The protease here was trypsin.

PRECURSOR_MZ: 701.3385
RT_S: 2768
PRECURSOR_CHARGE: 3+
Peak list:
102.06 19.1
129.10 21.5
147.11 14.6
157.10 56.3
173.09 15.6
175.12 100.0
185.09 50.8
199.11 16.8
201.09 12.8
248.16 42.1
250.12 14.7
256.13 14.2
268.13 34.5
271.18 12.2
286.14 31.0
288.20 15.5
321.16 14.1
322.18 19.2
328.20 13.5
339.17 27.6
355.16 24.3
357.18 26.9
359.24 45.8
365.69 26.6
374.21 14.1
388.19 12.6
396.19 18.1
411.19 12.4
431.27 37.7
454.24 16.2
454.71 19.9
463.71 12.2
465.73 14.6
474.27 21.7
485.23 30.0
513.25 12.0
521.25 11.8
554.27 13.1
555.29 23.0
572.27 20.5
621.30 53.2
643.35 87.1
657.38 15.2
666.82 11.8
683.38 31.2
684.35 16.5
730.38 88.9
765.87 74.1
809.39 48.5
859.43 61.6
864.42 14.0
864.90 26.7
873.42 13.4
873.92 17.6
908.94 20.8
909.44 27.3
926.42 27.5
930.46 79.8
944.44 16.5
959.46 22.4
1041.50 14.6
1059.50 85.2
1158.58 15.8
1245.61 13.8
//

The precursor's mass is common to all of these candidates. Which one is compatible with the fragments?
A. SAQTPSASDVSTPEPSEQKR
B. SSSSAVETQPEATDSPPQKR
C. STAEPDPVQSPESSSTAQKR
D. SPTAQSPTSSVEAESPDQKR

D.

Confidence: confident
Identified fragments: 175.12 -> y1 | 431.27 -> y3 | 643.35 -> y5 | 322.18 -> y5++ | 730.38 -> y6 | 365.69 -> y6++ | 859.43 -> y7 | 930.46 -> y8 | 465.73 -> y8++ | 1059.50 -> y9 | 1158.58 -> y10 | 1245.61 -> y11 | 666.82 -> y12++ | 765.87 -> y14++ | 809.39 -> y15++ | 873.42 -> y16++ | 908.94 -> y17++ | 959.46 -> y18++ | 185.09 -> b2 | 286.14 -> b3 | 357.18 -> b4 | 485.23 -> b5 | 572.27 -> b6 | 1041.50 -> y9-H2O | 521.25 -> y9-H2O++ | 864.42 -> y16-H2O++ | 864.90 -> y16-NH3++ | 268.13 -> b3-H2O | 339.17 -> b4-H2O | 926.42 -> b10-H2O | 157.10 -> a2 | 173.09 -> TA internal | 199.11 -> PT internal | 201.09 -> EA internal | 102.06 -> E immonium | 909.44 -> y17++ M+1